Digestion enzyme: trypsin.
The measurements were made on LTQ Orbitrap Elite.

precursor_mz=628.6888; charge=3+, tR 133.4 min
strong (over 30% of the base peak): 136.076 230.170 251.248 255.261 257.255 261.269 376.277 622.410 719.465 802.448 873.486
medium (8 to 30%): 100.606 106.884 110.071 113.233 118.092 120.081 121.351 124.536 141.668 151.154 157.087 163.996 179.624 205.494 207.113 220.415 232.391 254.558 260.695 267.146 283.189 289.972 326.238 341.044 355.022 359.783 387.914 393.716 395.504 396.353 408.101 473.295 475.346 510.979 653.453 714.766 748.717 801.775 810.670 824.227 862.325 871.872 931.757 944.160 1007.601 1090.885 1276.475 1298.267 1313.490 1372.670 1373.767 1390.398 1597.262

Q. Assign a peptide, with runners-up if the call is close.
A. DK(+229.16)LSEAYEPFVK(+229.16) (99%)

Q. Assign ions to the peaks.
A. 120.081 imm(F); 136.076 imm(Y); 230.170 intact tag; 376.277 y1; 473.295 b2; 475.346 y2; 622.410 y3; 719.465 y4; 802.448 b5; 873.486 b6